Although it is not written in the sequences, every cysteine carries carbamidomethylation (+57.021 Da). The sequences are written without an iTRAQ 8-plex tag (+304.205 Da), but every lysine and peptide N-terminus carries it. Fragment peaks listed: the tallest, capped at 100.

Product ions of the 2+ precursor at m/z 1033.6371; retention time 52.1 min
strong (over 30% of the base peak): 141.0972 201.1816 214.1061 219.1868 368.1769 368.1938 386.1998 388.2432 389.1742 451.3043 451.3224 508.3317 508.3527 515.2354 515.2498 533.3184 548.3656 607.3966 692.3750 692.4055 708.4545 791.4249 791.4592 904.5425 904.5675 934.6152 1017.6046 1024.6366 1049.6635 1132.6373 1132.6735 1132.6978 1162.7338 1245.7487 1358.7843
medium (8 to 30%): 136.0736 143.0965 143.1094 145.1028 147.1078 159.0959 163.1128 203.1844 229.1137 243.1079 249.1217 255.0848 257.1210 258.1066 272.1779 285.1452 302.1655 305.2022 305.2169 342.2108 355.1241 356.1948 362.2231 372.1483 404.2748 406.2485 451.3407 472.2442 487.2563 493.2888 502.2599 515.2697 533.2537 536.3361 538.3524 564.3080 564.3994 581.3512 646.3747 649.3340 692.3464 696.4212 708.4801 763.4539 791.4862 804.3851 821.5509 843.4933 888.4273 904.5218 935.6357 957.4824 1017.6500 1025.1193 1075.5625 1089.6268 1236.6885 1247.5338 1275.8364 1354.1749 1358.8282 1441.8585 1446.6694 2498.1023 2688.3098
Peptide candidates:
  TSAQVILDLITVGK	very strong, 99%
Formula: C79[13C]14H164N22[15N]2O27 | Calculated mass: 2065.2608 Da | Precursor mass error: -0.6 ppm | Matched intensity: 28% | Order not shown by the fragments: T1-S2, A3-Q4
What each peak is:
386.1998	int SAQV
451.3224	y1
493.2888	b2
508.3317	y2
536.3361	a3
607.3966	y3
692.3750	b4
708.4545	y4
791.4592	b5
821.5509	y5
904.5425	b6
934.6152	y6
1017.6046	b7
1024.6366	precursor-18(2+)
1025.1193	precursor-17(2+)
1049.6635	y7
1132.6373	b8
1162.7338	y8
1245.7487	b9
1275.8364	y9
1358.8282	b10
1441.8585	b11-18

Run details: Source organism: Arachis hypogaea. Recorded for this sample: run type: fraction series; material: shell; extract: high-pH reversed-phase peptide fraction; itraq channels: mixed treatment conditions. Proteins were proteolysed with trypsin. Acquired on TripleTOF 5600.